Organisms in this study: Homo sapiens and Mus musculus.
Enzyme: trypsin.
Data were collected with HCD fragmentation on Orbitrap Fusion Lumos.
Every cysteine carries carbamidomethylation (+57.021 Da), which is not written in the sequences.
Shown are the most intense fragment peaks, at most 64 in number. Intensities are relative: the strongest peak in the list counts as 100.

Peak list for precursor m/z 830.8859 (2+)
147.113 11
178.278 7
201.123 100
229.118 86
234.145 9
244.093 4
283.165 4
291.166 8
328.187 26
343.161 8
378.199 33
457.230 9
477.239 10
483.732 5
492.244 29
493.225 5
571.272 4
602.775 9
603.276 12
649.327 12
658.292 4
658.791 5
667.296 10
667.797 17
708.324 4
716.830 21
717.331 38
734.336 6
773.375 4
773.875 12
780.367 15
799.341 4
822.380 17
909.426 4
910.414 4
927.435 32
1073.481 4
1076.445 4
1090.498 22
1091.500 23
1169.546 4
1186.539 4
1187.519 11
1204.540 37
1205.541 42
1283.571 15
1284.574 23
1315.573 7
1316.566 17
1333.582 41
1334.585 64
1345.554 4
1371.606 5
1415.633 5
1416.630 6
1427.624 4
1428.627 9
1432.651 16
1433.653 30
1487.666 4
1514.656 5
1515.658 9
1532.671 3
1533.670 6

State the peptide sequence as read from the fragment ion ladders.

Precursor m/z = 830.8859, charge = 2+, neutral mass = 1659.757 Da.

y ladder, starting at 19.018 for water plus a proton, read from the C-terminus:
y1 147.113: +128.095 = K
y2 234.145: +87.032 = S
y3 291.166: +57.021 = G
y4 378.199: +87.033 = S
y5 493.225: +115.026 = D
y6 649.327: +156.102 = R
y7 780.367: +131.040 = M
y8 927.435: +147.068 = F
y9 1090.498: +163.063 = Y
y10 1204.540: +114.042 = N
y11 1333.582: +129.042 = E
y12 1432.651: +99.069 = V
From: last y ion; to: whole peptide (MH+); difference: 228.11 = a mass that would fit D + L/I, or E + V

b series read N-terminus first; origin at a proton (1.007):
b2 229.118: +228.111 = a mass that would fit D + L/I, or E + V, or M + P
b3 328.187: +99.069 = V
b4 457.230: +129.043 = E
b5 571.272: +114.042 = N
b6 734.336: +163.064 = Y
b 1283.571: +549.235 = a gap that this step does not resolve
b 1427.624: +144.053 = a mass that would fit G + S
b 1514.656: +87.032 = S
From: last b ion; to: whole peptide (MH+ - H2O); difference: 128.10 = K

Putting the steps together: (228.111 Da)VENYFMRDSGSK. This is not a full sequence.

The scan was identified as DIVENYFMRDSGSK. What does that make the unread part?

The gap of 228.111 is DI, calculated 228.111.
The whole peptide comes to 1659.756 Da, against 1659.757 measured.

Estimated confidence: 99%
Annotation: y1 147.113, a2 201.123, b2 229.118, y2 234.145, internal-EN 244.093, y3 291.166, b3 328.187, internal-VEN 343.161, y4 378.199, b4 457.230, y5 493.225, b5 571.272, y10 2+ 602.775, y10 2+ M+1 603.276, y6 649.327, y11-H2O 2+ 658.292, y11-H2O 2+ M+1 658.791, y11 2+ 667.296, y11 2+ M+1 667.797, y12 2+ 716.830, b6 734.336, y13 2+ 773.375, y7 780.367, prec-NH3 2+ 822.380, y8-H2O 909.426, y8-NH3 910.414, y8 927.435, y9-NH3 1073.481, y9 1090.498, y9 M+1 1091.500, y10-H2O 1186.539, y10-NH3 1187.519, y10 1204.540, y10 M+1 1205.541, b10 1283.571, b10 M+1 1284.574, y11-H2O 1315.573, y11-NH3 1316.566, y11 1333.582, y11 M+1 1334.585, y12-NH3 1415.633, y12-NH3 M+1 1416.630, b12 1427.624, y12 1432.651, b13 1514.656, b13 M+1 1515.658